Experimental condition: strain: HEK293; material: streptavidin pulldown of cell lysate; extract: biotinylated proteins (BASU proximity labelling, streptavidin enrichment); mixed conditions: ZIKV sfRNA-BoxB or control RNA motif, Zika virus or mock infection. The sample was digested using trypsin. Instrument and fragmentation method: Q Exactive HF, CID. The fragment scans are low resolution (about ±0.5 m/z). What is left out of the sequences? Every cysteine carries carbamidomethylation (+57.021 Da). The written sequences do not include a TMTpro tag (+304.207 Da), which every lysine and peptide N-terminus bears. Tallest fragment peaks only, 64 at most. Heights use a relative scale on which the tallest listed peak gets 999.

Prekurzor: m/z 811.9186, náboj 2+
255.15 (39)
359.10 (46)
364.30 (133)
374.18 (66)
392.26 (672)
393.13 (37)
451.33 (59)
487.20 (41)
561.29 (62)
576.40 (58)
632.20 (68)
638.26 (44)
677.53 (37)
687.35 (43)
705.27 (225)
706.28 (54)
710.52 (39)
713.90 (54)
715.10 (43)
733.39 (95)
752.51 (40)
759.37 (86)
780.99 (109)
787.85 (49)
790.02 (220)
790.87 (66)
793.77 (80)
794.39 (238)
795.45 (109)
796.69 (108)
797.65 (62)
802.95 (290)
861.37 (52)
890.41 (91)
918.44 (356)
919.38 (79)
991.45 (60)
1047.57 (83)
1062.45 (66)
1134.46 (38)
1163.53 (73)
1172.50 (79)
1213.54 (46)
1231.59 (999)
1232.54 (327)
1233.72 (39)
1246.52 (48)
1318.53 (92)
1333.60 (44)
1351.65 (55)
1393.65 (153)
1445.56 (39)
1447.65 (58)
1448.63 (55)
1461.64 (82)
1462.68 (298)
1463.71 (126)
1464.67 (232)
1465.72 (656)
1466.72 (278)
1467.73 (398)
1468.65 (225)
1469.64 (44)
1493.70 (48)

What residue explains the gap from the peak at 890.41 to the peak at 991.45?
gap=101.04; residue=threonine (T); residue mass=101.05

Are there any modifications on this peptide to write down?
No reportable modification.

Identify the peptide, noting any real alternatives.
SPSEGQTATTSPR
ID confidence: secure

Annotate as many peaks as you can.
1231.59  y12
392.26  b1
918.44  y9
1232.54  y12 M+1
802.95  prec-18^2
705.27  b4
364.30  a1
733.39  y7
890.41  b6
1047.57  y10
919.38  y9 M+1
1163.53  b9
632.20  y6
1062.45  b8
561.29  y5
991.45  b7
576.40  b3
1351.65  b11
706.28  b4 M+1
861.37  y8
359.10  y3
1213.54  y12-18
1333.60  b11-18
687.35  b4-18
255.15  y2-17
1134.46  y11
393.13  b1 M+1

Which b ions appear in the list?
b1, b3, b4, b6, b7, b8, b9 and b11.

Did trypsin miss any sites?
Count: 0.

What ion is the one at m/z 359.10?
m/z 359.10 represents y3, namely the last 3 residues (SPR), charge 1+.